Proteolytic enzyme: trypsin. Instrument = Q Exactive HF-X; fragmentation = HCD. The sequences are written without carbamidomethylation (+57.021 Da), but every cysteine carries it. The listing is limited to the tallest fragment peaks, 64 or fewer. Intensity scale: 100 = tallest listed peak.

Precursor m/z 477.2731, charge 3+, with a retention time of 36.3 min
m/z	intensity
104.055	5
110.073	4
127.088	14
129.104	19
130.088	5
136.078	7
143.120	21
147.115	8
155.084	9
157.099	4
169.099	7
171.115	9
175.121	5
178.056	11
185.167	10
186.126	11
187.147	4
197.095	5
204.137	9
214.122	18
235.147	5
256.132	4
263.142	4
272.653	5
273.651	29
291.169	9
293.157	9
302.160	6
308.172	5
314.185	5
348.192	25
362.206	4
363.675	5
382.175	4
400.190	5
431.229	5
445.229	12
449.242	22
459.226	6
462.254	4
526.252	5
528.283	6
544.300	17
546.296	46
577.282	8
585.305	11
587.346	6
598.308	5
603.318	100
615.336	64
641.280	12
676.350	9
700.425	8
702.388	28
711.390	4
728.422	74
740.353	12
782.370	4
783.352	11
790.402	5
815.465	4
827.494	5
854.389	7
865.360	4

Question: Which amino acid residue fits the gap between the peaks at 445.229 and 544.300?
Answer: Difference 99.071, in line with valine (V) (residue mass 99.068).

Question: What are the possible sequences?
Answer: KGQMVALVGPTGSGK, probability 99%

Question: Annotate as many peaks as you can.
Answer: 104.055 (immonium M), 127.088 (int. GP-CO), 129.104 (y(1)-H2O+), 130.088 (y(1)-NH3+), 143.120 (int. VA-CO), 147.115 (y(1)+), 155.084 (int. GP), 157.099 (int. VG), 169.099 (b(2)-NH3+), 171.115 (int. VA), 186.126 (b(2)+), 204.137 (y(2)+), 256.132 (int. GPT), 272.653 (b(5)++), 273.651 (y(6)++), 291.169 (y(3)+), 293.157 (y(7)-H2O++), 302.160 (y(7)++), 308.172 (b(6)++), 314.185 (b(3)+), 348.192 (y(4)+), 400.190 (int. PTGSG), 431.229 (y(5)-H2O+), 445.229 (b(4)+), 449.242 (y(5)+), 528.283 (y(6)-H2O+), 544.300 (b(5)+), 546.296 (y(6)+), 585.305 (y(7)-H2O+), 587.346 (a(6)+), 598.308 (b(6)-NH3+), 603.318 (y(7)+), 615.336 (b(6)+), 700.425 (a(7)+), 702.388 (y(8)+), 711.390 (b(7)-NH3+), 728.422 (b(7)+), 827.494 (b(8)+)

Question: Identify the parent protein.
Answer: ABC transporter ATP-binding protein/permease (MX635_11700, A0AAW8RBL0, Carnobacterium divergens), residues 372 to 386 (other genes whose proteins hold it: 2).

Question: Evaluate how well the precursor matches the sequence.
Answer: The m/z calculates to 477.2659, so the error is +15.1 ppm.

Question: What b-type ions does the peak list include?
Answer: b2, b3, b4, b5, b6, b7 and b8.